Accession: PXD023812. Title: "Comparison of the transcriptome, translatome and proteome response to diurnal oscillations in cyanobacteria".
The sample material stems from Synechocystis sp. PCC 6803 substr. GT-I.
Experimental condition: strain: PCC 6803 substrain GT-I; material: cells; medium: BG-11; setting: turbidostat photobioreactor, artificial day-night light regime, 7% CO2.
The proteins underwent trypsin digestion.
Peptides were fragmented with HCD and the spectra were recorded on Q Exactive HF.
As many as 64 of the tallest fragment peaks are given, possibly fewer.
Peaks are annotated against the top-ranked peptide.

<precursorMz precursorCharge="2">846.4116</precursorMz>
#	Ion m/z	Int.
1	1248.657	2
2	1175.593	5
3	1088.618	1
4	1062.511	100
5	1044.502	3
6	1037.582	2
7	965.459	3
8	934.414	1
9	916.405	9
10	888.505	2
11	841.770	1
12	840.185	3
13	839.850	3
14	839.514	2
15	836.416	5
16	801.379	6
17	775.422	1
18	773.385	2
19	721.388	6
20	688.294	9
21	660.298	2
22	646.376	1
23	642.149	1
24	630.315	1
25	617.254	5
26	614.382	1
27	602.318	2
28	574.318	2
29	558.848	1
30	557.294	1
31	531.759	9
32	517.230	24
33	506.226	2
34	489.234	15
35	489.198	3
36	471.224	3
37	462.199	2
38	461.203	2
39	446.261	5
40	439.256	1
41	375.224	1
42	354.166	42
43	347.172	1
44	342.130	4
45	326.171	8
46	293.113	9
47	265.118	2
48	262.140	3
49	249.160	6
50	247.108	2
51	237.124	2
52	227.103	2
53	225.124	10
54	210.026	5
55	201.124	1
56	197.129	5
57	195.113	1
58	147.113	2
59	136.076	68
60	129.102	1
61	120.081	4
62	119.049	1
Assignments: [(120.08, "F immonium"), (129.10, "y1-H2O"), (136.08, "Y immonium"), (147.11, "y1"), (197.13, "a2"), (225.12, "b2"), (227.10, "internal-PE"), (262.14, "y2"), (265.12, "internal-EY-CO"), (293.11, "internal-EY"), (326.17, "a3"), (342.13, "internal-PED"), (347.17, "internal-FQA"), (354.17, "b3"), (375.22, "y3"), (446.26, "y4"), (462.20, "internal-DFQA"), (489.20, "internal-PEDF"), (489.23, "a4"), (517.23, "b4"), (531.76, "y9++"), (557.29, "y5-NH3"), (574.32, "y5"), (602.32, "a5"), (617.25, "internal-PEDFQ"), (630.32, "b5"), (688.29, "internal-PEDFQA"), (721.39, "y6"), (836.42, "y7"), (965.46, "y8"), (1044.50, "y9-H2O"), (1062.51, "y9"), (1175.59, "y10")]
Putative peptide: [-17.0265]-QLEYIPEDFQALDK
ID confidence: confident, 99%
Competing matches: none found
Molecular formula: C78H114N16O26
Calculated monoisotopic mass: 1690.8090 Da
Intensity explained: 84%
Backbone bonds with an ion: 12 of 13
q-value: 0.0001
Protein's organism: Synechocystis sp.
Residues the ladder does not order: Q1-L2